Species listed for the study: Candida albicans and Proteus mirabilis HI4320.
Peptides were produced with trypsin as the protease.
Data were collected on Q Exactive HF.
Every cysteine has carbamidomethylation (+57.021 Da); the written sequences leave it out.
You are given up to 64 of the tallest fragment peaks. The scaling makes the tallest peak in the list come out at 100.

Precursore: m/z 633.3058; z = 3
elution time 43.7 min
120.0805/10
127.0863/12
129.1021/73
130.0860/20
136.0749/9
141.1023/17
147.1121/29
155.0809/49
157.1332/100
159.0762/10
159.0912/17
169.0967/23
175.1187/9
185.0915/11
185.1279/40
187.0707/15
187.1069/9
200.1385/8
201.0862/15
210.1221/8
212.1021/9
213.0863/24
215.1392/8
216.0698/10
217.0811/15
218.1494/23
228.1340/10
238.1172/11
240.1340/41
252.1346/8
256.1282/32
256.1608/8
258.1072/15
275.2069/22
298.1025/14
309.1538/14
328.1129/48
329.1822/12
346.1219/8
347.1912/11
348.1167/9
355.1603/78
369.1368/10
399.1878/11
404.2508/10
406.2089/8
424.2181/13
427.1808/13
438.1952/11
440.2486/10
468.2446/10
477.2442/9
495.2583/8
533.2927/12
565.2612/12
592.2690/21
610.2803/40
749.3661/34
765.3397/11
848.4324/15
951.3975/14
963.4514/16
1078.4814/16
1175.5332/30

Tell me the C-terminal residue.
Residue: lysine (K).

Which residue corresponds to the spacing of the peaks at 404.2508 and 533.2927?
The residue mass of glutamate (E) is 129.0426, which matches the gap of 129.0419.

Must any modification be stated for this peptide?
No reportable modification.

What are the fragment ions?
{"147.1121": "y1+", "275.2069": "y2+", "404.2508": "y3+", "533.2927": "y4+", "749.3661": "y6+", "848.4324": "y7+", "963.4514": "y8+", "1078.4814": "y9+", "1175.5332": "y10+", "155.0809": "b2+", "256.1282": "b3+", "424.2181": "b5+", "495.2583": "b6+", "610.2803": "b7+", "129.1021": "y1-H2O+", "130.0860": "y1-NH3+", "238.1172": "b3-H2O+", "406.2089": "b5-H2O+", "477.2442": "b6-H2O+", "592.2690": "b7-H2O+", "127.0863": "a2+", "228.1340": "a3+", "240.1340": "int(PAA)", "258.1072": "int(AAD)", "328.1129": "int(PDD)", "346.1219": "int(SEE)", "355.1603": "int(PAAD)", "427.1808": "int(PDDV)", "468.2446": "int(PAADL)"}

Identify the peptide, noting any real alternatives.
PGTPAADLPDDVSEEEKK
Reliability: 99%
Other contenders: nothing close

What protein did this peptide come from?
tRNA-2-methylthio-N(6)-dimethylallyladenosine synthase (miaB, B4EV28, Proteus mirabilis), residues 344 to 361.

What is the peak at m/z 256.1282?
m/z 256.1282: b3+, the first 3 residues (PGT), charge 1+.

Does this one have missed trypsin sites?
The enzyme failed to cut after K17, giving a count of 1.